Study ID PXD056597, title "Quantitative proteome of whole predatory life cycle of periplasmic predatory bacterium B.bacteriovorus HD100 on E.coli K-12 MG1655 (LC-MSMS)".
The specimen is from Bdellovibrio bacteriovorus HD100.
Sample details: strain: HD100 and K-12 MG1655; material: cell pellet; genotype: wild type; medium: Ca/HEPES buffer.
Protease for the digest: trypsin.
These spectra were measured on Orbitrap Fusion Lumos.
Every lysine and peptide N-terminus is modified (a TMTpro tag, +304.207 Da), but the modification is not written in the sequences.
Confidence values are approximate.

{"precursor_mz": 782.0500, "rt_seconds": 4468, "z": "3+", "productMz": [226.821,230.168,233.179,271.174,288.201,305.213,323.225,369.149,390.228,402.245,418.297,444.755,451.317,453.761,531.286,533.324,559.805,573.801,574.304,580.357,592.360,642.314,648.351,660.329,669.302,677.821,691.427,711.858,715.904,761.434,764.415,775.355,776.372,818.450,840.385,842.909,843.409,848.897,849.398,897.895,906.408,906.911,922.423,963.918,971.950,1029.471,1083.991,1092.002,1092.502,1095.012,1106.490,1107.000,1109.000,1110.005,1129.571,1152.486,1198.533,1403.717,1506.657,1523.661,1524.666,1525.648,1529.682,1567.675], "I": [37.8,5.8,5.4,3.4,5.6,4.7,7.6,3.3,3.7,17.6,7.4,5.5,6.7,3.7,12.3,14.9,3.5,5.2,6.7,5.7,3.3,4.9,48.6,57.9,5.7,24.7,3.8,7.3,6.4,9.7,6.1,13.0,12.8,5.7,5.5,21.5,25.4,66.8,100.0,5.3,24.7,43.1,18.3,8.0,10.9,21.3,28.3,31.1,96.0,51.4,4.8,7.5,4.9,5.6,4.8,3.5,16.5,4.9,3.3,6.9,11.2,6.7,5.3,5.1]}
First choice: LDDLGGDRFEFDEENLR
Confidence: 99%
Other contenders: none
Mods: only the fixed ones | Precursor error: -0.9 ppm | Explained intensity: 60% | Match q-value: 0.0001 | Organism: Bdellovibrio bacteriovorus | Neutral mass: 2343.128 Da | Order taken from the database: G6-D7, F9-E10, L16-R17
Peaks accounted for:
- 288.20: y2+
- 402.25: y3+
- 531.29: y4+
- 660.33: y5+
- 775.36: y6+
- 922.42: y7+
- 1198.53: y9+
- 677.82: y10++
- 848.90: y14++
- 906.41: y15++
- 963.92: y16++
- 418.30: b1+
- 533.32: b2+
- 648.35: b3+
- 761.43: b4+
- 818.45: b5+
- 573.80: b8++
- 711.86: b10++
- 842.91: b12++
- 971.95: b14++
- 271.17: y2-NH3+
- 642.31: y5-H2O+
- 669.30: y10-NH3++
- 840.39: y14-NH3++
- 897.90: y15-NH3++
- 1129.57: b8-NH3+
- 776.37: parent-NH3+++
- 305.21: tag ion
- 574.30: b8++ isotope
- 843.41: b12++ isotope
- 849.40: y14++ isotope
- 906.91: y15++ isotope